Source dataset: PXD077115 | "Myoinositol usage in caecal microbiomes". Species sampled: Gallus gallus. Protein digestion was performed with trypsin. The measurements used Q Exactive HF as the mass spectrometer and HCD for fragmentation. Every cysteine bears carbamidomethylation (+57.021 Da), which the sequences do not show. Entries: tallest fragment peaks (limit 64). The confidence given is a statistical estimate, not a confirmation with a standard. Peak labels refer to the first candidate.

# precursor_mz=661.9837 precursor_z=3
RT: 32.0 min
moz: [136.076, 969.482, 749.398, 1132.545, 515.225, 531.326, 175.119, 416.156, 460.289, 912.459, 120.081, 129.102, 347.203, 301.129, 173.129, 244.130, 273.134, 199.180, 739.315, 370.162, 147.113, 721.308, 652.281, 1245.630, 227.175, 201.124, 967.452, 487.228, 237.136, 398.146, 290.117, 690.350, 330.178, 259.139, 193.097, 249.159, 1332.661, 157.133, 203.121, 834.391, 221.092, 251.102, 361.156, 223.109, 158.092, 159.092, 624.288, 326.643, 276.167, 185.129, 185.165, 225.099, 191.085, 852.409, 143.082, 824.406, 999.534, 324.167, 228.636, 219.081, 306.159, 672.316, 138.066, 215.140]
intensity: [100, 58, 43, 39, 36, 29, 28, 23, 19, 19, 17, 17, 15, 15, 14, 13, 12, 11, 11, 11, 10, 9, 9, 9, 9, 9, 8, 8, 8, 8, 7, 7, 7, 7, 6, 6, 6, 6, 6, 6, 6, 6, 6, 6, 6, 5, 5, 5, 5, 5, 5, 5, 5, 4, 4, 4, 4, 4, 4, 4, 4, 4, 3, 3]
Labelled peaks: 136.076 imm(Y), 969.482 y9, 749.398 y7, 1132.545 y10, 515.225 b4, 531.326 y5, 175.119 y1, 416.156 b3, 460.289 y4, 912.459 y8, 347.203 y3, 301.129 b2, 173.129 int(SL-CO), 273.134 a2, 739.315 b6, 370.162 b6++, 721.308 b6-H2O, 652.281 b5, 1245.630 y11, 201.124 int(SL), 487.228 a4, 237.136 int(VH), 398.146 b3-H2O, 290.117 int(SMA), 330.178 y3-NH3, 259.139 y2-NH3, 193.097 int(YG-CO), 1332.661 y12, 157.133 int(AI-CO), 834.391 b7-H2O, 221.092 int(YG), 251.102 int(YS), 361.156 b6-H2O++, 223.109 int(YS-CO), 158.092 y1-NH3, 624.288 a5, 326.643 b5++, 276.167 y2, 185.129 int(AI), 225.099 int(HS), 191.085 int(SM-CO), 324.167 int(VHS), 219.081 int(SM)
Match: HYDVHSLYGYSMAIATR - firm, 99%
Formula: C89H130N24O26S; Monoisotopic mass: 1982.9309 Da; Cleavages seen: 14 of 16; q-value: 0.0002; Taxon: Gallus gallus; Measured neutral mass: 1982.929 Da